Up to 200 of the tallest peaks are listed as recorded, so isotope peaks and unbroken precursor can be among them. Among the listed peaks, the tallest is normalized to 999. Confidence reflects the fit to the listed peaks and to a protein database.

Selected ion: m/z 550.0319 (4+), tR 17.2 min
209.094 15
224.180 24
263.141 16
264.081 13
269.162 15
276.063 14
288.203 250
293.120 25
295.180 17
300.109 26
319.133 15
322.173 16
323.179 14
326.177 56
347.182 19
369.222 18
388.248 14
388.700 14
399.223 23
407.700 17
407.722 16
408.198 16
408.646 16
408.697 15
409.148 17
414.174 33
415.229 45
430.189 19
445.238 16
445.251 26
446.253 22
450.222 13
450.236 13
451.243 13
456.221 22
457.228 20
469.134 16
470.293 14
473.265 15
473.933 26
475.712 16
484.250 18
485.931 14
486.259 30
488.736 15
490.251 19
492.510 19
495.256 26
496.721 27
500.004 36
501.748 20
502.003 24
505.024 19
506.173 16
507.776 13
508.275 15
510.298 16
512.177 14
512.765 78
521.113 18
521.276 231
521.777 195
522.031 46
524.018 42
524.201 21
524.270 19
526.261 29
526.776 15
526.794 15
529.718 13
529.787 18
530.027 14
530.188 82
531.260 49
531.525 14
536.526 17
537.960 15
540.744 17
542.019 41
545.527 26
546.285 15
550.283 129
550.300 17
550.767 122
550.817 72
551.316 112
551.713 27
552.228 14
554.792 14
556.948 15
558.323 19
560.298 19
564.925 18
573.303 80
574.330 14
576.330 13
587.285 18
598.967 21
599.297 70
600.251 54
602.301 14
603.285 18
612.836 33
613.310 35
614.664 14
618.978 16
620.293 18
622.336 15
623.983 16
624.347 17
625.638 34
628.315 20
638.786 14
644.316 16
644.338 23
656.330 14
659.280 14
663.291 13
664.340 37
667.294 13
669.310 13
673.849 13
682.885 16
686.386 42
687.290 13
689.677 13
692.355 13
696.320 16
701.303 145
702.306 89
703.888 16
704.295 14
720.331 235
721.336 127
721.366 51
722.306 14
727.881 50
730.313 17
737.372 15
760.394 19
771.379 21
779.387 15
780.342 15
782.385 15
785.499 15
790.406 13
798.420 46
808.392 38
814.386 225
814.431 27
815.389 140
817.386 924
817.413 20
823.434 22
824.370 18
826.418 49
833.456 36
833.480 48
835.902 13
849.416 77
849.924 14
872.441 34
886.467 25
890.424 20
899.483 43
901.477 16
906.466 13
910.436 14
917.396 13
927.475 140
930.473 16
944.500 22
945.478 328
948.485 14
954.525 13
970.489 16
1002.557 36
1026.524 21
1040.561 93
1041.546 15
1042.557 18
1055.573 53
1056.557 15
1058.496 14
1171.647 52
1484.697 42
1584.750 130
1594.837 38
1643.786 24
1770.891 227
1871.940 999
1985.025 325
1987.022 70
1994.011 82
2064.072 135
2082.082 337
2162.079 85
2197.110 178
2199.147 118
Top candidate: DPITC(cam)RPADLIKPGMEDLR
Match probability: 99%
Modified residues: carbamidomethylation on C5 | Molecular formula: C93H157N27O30S2 | Calculated monoisotopic mass: 2196.1031 Da | Precursor mass error: -2.1 ppm | Bond coverage: 13 of 18 | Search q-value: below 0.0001 | Source protein: Methylmalonyl-CoA carboxytransferase (Amuc_2034, B2UP73) | Residues whose order the peaks leave open: C5-R6, P7-A8, G14-E16, L18-R19
Fragment annotation: 288.203 y2 | 720.331 y6 | 817.386 y7 | 945.478 y8 | 529.787 y9++ | 1171.647 y10 | 727.881 y13++ | 1770.891 y15 | 1871.940 y16 | 1985.025 y17 | 2082.082 y18 | 1041.546 y18++ | 456.221 b8++ | 598.967 b16+++ | 927.475 y8-H2O | 1040.561 y9-H2O | 521.276 y9-NH3++ | 2064.072 y18-H2O | 545.527 precursor-H2O++++ | 2197.110 precursor | 470.293 int(DLIK) | 530.188 int(PGMED) | 521.777 y9-NH3++ iso1 | 721.336 y6 iso1

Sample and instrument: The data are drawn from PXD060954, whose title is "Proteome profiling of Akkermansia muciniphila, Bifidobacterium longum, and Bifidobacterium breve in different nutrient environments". Species of origin: Akkermansia muciniphila ATCC BAA-835. Enzyme used for proteolysis: trypsin. Tandem mass spectra were obtained on timsTOF Pro.